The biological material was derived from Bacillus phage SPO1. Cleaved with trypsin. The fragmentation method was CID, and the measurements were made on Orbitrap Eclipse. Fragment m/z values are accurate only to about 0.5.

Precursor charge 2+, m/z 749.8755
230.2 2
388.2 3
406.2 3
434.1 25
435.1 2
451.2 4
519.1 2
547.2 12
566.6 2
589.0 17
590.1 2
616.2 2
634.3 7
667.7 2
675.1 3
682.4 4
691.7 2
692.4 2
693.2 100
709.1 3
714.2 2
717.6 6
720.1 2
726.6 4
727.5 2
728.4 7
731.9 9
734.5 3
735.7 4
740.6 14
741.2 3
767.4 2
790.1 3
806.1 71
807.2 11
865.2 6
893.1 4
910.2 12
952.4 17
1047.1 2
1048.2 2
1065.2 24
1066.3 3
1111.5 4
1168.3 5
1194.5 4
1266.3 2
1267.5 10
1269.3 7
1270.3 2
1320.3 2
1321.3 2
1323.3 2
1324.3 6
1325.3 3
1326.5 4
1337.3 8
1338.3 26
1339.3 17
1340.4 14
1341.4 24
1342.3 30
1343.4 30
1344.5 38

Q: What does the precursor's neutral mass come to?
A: The m/z less the proton mass (1.00728), all multiplied by 2, is 1497.736 Da.

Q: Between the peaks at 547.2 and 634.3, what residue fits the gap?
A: The gap comes to 87.1. The residue that fits is serine (S), residue mass 87.0.

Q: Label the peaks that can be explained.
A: 388.2 is y4, 406.2 is a1, 434.1 is b1, 435.1 is b1 iso1, 519.1 is a2, 547.2 is b2, 589.0 is y5-NH3, 590.1 is y5-NH3 iso1, 616.2 is b3-H2O, 634.3 is b3, 675.1 is y6-H2O, 693.2 is y6, 740.6 is prec-H2O^2, 790.1 is y7-H2O, 806.1 is b5, 807.2 is b5 iso1, 865.2 is y8, 952.4 is y9, 1065.2 is y10, 1066.3 is y10 iso1, 1111.5 is b7, 1168.3 is b8, 1267.5 is b9, 1324.3 is b10, 1325.3 is b10 iso1

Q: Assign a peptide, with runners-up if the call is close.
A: [TMTpro]-EISGDSW[Dioxidation]GVGR
Est. probability: 0.90
Also possible: none

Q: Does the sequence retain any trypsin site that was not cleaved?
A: There are none.